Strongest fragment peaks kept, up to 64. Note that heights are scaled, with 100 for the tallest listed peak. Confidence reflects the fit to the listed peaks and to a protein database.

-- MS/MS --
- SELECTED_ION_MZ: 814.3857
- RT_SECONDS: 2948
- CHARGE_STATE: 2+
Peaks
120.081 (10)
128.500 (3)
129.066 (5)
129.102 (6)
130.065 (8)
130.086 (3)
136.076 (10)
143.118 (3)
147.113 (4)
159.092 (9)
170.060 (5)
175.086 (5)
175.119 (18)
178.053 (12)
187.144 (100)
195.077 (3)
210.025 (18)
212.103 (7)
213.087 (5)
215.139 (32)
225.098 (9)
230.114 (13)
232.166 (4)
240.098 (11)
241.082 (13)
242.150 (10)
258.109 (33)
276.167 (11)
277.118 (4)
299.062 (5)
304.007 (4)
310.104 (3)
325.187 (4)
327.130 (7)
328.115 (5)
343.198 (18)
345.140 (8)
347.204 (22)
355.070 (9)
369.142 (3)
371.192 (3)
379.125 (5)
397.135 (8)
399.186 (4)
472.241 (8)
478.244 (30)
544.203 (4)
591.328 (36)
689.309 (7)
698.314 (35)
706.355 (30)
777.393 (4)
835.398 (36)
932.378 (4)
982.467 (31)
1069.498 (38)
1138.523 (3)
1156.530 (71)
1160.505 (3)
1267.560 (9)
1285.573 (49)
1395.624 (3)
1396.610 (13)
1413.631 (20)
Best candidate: TLQESSFEDIMATR - confident
PTMs: none; Molecular formula: C68H110N18O26S; Theoretical neutral mass: 1626.7559 Da; Precursor error: +0.6 ppm; Intensity explained: 78%; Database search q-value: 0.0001; From protein: Transducin-like enhancer protein 6 (TLE6, Q9H808); Residues: 114-127; Residues whose order the peaks leave open: T1-L2
Peak labels: imm(F) 120.081 | y1 175.119 | a2 187.144 | b2 215.139 | QE-28 internal 230.114 | QE-18 internal 240.098 | LQ internal 242.150 | QE internal 258.109 | y2 276.167 | FE internal 277.118 | b3-18 325.187 | QES-18 internal 327.130 | b3 343.198 | QES internal 345.140 | y3 347.204 | LQE internal 371.192 | b4 472.241 | y4 478.244 | y5 591.328 | y12-18^2 698.314 | y6 706.355 | y7 835.398 | y8 982.467 | y9 1069.498 | y10-18 1138.523 | y10 1156.530 | y11-18 1267.560 | y11 1285.573 | y12-18 1395.624 | y12-17 1396.610 | y12 1413.631

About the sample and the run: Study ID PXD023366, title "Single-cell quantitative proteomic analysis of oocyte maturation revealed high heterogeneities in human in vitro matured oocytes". organism=Homo sapiens. Single-cell label-free proteomics compared human oocytes at the germinal vesicle (immature) stage with metaphase II oocytes matured in vitro or in vivo, to describe protein changes during maturation and heterogeneity of in vitro matured oocytes. Several oocytes were often taken from the same donor. Digest: trypsin. MS instrument: Q Exactive HF | fragmentation: HCD.